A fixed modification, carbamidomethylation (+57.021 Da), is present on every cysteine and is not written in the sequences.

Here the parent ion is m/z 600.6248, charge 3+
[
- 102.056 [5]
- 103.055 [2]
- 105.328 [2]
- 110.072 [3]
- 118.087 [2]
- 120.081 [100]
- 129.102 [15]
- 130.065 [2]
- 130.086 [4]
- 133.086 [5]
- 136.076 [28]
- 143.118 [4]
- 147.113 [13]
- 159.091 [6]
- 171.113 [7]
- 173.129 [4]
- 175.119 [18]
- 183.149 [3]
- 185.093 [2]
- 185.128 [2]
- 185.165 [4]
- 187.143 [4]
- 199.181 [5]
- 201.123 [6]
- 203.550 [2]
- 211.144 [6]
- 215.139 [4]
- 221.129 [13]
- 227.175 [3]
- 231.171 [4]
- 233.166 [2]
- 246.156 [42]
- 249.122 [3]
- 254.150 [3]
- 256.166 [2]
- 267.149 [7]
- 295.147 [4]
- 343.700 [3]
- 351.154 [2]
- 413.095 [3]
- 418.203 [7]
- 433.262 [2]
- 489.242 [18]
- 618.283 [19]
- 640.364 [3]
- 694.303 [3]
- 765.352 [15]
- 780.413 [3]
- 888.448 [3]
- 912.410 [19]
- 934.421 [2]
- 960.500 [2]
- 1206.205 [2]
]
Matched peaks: 175.119 -> y1 +R | 246.156 -> y2 +A | 418.203 -> y4 +GD | 489.242 -> y5 +A | 618.283 -> y6 +E | 765.352 -> y7 +F | 249.122 -> b2 +TF | 888.448 -> b8 | 221.129 -> a2 | 183.149 -> int. PL-CO | 211.144 -> int. PL | 267.149 -> int. FF-CO | 295.147 -> int. FF | 102.056 -> E immonium | 120.081 -> F immonium
Suggested sequence: TFSNEPLVFFEAGDAR
Match probability: 0.99
Modified residues: none; Precursor error: -0.0 ppm; Neutral mass: 1798.853 Da; Order taken from the database: T1-F2, S3-V8, G13-D14

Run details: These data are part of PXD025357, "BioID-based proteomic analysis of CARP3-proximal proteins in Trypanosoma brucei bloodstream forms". Sample origin: Trypanosoma brucei. The sample: material: cells; time: bloodstream form. Proteolysis: trypsin. Instrument: Q Exactive. Processing: isotope clusters collapsed and converted to charge 1; other peaks left as measured.